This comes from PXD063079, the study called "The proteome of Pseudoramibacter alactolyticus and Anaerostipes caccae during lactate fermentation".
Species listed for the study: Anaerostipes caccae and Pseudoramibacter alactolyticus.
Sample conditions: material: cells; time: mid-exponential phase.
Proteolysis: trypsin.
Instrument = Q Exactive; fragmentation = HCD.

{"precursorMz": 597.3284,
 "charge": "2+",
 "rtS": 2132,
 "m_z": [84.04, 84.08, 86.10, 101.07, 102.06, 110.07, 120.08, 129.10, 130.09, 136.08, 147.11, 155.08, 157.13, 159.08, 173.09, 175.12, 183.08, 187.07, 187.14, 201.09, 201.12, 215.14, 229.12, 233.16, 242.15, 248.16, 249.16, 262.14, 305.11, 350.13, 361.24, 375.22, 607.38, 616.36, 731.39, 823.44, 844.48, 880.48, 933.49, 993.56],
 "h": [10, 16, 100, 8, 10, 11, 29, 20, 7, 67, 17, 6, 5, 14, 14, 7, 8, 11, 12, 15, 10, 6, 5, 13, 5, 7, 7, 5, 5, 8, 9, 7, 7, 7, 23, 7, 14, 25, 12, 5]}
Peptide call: EALGSEFVLTK
Match confidence: 99%
Molecular formula: C54H88N12O18
Theoretical neutral mass: 1192.6340 Da
Precursor error: +6.9 ppm
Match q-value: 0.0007
Taxon: Anaerostipes caccae
Precursor neutral mass: 1192.642 Da
Residues the ladder does not order: E1-A2, G4-E6, F7-V8
Fragment assignments: y1 147.11; y2 248.16; y3 361.24; y5 607.38; y8 880.48; y9 993.56; b2 201.09; y1-18 129.10; y1-17 130.09; b2-18 183.08; a1 102.06; a2 173.09; internal LT-28 187.14; internal LT 215.14; internal ALG 242.15; imm E-18 84.04; imm K-17 84.08; imm L/I 86.10; imm F 120.08
Probable second peptide in the scan: DAYIDLQIDK (2+, m/z 597.31): b2 187.07; y2 262.14; b3 350.13; y3 375.22; y6 731.39; y7 844.48